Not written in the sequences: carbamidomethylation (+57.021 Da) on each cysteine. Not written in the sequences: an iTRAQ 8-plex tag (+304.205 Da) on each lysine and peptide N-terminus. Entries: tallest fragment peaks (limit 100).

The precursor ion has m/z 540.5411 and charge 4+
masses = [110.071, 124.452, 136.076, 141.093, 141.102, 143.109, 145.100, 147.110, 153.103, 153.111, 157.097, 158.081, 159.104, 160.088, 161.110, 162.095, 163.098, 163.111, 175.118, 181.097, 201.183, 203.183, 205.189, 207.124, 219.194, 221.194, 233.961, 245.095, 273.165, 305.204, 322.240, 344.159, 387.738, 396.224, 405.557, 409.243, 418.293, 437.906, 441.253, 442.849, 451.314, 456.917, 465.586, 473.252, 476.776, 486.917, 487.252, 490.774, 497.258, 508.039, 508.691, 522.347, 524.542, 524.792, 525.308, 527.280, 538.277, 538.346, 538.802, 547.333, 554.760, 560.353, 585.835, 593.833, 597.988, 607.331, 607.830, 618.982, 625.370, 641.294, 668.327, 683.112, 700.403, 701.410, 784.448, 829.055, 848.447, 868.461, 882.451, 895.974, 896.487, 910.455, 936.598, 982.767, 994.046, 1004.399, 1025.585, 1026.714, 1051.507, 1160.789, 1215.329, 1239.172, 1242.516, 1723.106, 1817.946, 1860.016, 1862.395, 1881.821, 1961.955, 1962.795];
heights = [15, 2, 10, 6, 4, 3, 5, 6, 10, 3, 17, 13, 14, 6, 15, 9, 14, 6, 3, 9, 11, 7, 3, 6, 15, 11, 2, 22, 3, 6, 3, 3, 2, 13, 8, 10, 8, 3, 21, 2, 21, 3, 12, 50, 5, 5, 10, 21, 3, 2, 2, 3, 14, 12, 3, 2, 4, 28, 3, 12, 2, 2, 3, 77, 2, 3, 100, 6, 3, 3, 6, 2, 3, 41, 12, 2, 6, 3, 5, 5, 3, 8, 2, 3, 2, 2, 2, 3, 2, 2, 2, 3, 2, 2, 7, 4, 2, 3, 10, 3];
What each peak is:
H immonium 110.071
Y immonium 136.076
b7 3+ 405.557
b4 2+ 409.243
b1 418.293
b8 3+ 437.906
y5-CH4SO 2+ 441.253
y1 451.314
y5 2+ 473.252
b9 3+ 486.917
b5 2+ 490.774
precursor-CH4SO 4+ 524.542
precursor-CH4SO 4+ M+1 524.792
y10 3+ 538.277
y2 538.346
b2 547.333
b7 2+ 607.830
y3 701.410
y4-CH4SO 784.448
y4 848.447
Sequence: IENRYPHPM[+15.9949]YSK
Confidence in the match: firm, 98%
Elemental formula: C83[13C]14H151N25[15N]2O26S; Intensity explained: 45%; Bond coverage: 9 of 11; Measured neutral mass: 2158.135 Da; Order not shown by the fragments: N3-R4, P6-H7

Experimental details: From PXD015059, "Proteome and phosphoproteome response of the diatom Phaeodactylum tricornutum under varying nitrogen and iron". The specimen is from Phaeodactylum tricornutum. Sample conditions: material: cells; fraction: fraction 4. Instrument for these spectra: LTQ Orbitrap Velos.